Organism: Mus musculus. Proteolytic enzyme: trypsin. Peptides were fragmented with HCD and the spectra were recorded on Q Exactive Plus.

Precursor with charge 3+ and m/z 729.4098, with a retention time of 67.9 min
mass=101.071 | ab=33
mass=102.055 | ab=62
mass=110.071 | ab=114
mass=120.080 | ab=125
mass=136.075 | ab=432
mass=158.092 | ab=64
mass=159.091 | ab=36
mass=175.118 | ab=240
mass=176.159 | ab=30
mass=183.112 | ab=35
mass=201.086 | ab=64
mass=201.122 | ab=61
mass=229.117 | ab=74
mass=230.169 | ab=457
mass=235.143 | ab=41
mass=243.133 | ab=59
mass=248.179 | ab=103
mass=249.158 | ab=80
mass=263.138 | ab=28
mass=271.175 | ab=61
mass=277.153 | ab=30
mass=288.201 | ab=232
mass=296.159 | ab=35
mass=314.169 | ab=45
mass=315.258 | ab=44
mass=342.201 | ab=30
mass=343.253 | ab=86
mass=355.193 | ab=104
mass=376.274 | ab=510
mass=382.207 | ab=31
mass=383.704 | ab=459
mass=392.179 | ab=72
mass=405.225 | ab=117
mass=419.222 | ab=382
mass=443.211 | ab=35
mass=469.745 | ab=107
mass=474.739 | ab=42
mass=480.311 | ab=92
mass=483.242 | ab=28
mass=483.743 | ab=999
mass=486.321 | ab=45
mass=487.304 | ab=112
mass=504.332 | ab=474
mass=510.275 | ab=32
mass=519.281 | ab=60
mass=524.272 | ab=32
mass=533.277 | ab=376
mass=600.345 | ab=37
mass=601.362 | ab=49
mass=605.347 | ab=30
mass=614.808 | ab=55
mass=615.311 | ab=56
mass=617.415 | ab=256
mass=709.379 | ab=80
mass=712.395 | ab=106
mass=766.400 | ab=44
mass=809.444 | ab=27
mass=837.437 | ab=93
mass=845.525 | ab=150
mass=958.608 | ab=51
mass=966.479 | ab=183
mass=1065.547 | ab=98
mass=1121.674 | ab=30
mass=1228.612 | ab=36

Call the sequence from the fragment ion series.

The precursor sits at m/z 729.4098 with charge 3+, so the neutral mass is 2185.208 Da.

y series, read from the C-terminus, starting from water plus a proton (19.018):
y1 376.274: +357.256 = K(+229.16)
y2 504.332: +128.058 = Q
y3 617.415: +113.083 = L/I
y5 845.525: +228.110 = a mass that would fit D + L/I, or E + V, or M + P
y6 958.608: +113.083 = L/I
y7 1121.674: +163.066 = Y
Last y -> MH+ (whole peptide): 1064.54 = a gap (residues unknown)

b ladder, starting at 1.007 for a proton, read from the N-terminus:
b1 343.253: +342.246 = L/I with the terminal +229.16
b2 480.311: +137.058 = H
b? 709.379: +229.068 = a mass that would fit D + N
b? 766.400: +57.021 = G
b? 837.437: +71.037 = A
b? 966.479: +129.042 = E
b? 1065.547: +99.068 = V
b? 1228.612: +163.065 = Y

These singly charged ions give only part of the sequence: (tmt)-LH{229.068}GAEVYL{228.110}LQK(tmt). I and L are not distinguished.

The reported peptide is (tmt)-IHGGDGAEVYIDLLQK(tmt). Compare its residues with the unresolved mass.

229.068 Da is GGD, whose residues add up to 229.070.
228.110 Da is DL, whose residues add up to 228.111.
Total: 2185.215 Da calculated, 2185.208 Da from the precursor.

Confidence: secure, 99%
Peaks accounted for: imm Q = 101.071 | imm E = 102.055 | imm H = 110.071 | imm Y = 136.075 | AE internal = 201.086 | EV-CO internal = 201.122 | EV internal = 229.117 | tag ion = 230.169 | VY-CO internal = 235.143 | YI-CO internal = 249.158 | VY internal = 263.138 | YI internal = 277.153 | a1 = 315.258 | IDL internal = 342.201 | b1 = 343.253 | b5 2+ = 355.193 | y1 = 376.274 | b6 2+ = 383.704 | EVY internal = 392.179 | b7 2+ = 419.222 | b8-H2O 2+ = 474.739 | b2 = 480.311 | b8 2+ = 483.743 | y2-H2O = 486.321 | y2-NH3 = 487.304 | y2 = 504.332 | b9-H2O 2+ = 524.272 | b9 2+ = 533.277 | b10 2+ = 614.808 | b10 2+ isotope = 615.311 | y3 = 617.415 | b5 = 709.379 | b6 = 766.400 | a7 = 809.444 | b7 = 837.437 | y5 = 845.525 | y6 = 958.608 | b8 = 966.479 | b9 = 1065.547 | y7 = 1121.674 | b10 = 1228.612